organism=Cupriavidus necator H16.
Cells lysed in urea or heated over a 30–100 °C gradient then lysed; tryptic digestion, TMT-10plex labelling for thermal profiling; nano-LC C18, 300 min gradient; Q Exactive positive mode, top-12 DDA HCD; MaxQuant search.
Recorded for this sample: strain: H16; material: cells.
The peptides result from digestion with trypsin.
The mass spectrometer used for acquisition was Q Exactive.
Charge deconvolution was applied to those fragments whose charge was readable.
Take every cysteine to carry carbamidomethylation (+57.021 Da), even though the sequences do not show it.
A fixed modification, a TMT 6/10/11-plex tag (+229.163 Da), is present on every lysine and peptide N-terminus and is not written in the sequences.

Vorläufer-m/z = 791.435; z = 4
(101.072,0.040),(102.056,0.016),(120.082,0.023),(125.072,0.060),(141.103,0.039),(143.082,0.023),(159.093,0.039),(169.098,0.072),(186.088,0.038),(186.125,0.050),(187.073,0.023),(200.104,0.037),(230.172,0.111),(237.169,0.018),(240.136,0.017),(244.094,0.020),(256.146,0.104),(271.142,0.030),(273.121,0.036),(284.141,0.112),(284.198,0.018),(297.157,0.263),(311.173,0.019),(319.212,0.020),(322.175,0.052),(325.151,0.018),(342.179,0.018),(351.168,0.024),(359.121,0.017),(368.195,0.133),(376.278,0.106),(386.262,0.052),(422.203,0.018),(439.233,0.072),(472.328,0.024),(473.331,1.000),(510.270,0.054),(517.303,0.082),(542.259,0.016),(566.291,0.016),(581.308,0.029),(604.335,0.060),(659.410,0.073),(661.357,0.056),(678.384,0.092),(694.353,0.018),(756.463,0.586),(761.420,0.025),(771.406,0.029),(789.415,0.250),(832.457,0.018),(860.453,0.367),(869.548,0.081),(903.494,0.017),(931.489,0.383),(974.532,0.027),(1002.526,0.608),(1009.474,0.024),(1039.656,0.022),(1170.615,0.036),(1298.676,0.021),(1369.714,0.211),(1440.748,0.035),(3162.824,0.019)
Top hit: GVMSGQAAAPAQAAAAGAGGGELGLLPWPK 99%
Elemental formula: C135[13C]8H230N36[15N]2O40S; Cleavages seen: 18 of 29; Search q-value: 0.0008; Residues whose order the peaks leave open: G1-V2, P10-A11, A15-L23, G24-L25
Marked peaks: 101.072: imm Q | 102.056: imm E | 141.103: int AP-CO | 143.082: int AA | 159.093: imm W | 169.098: int AP | 186.088: int GQ | 187.073: int GE | 200.104: int QA | 230.172: intact tag | 237.169: y2++ | 240.136: int AAP | 244.094: int GGE | 256.146: int PW-CO | 271.142: int QAA | 273.121: int SGQ | 284.141: int PW | 284.198: int LGL | 297.157: int PAQ | 311.173: int AAAP | 342.179: int QAAA | 368.195: int APAQ | 376.278: y1 | 386.262: b2 | 439.233: int PAQAA | 473.331: y2 | 510.270: int PAQAAA | 517.303: b3 | 604.335: b4 | 659.410: y3 | 661.357: b5 | 756.463: y4 | 761.420: a6 | 771.406: b6-H2O | 789.415: b6 | 832.457: a7 | 860.453: b7 | 869.548: y5 | 903.494: a8 | 931.489: b8 | 974.532: a9 | 1002.526: b9 | 1039.656: y7 | 1170.615: b11 | 1298.676: b12 | 1369.714: b13 | 1440.748: b14